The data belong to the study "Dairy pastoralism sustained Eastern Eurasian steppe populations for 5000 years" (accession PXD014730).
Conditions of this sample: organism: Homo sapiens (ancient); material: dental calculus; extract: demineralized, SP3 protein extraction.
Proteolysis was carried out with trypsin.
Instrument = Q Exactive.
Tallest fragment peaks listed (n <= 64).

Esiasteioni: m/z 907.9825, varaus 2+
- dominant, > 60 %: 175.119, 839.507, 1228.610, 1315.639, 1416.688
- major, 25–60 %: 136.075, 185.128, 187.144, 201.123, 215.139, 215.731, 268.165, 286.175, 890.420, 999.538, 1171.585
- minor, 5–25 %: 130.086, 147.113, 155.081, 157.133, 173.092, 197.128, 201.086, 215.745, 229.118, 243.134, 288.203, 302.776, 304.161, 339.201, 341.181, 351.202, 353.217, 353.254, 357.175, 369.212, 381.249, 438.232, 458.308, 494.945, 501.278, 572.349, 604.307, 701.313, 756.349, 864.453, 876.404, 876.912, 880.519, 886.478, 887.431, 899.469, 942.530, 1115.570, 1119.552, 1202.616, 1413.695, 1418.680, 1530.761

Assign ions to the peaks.
internal PG at 155.081, a2 at 157.133, internal AT at 173.092, y1 at 175.119, b2 at 185.128, internal TL-CO at 187.144, internal TL-H2O at 197.128, internal TL at 215.139, b3-H2O at 268.165, b3 at 286.175, y2 at 288.203, b4-H2O at 381.249, y4 at 458.308, y5 at 572.349, y8 at 839.507, p-NH3 2+ at 899.469, y9 at 999.538, y11 at 1171.585, y12 at 1228.610, y13 at 1315.639, y14 at 1416.688

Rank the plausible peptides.
  IATLTSGGDC(cam)PGLNAVIR | 90%

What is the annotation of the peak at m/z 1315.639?
Assignment for m/z 1315.639: y13, i.e. the last 13 residues (SGGDCPGLNAVIR), charge 1+.

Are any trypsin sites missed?
No, none.

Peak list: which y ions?
y1, y2, y4, y5, y8, y9, y11, y12, y13 and y14.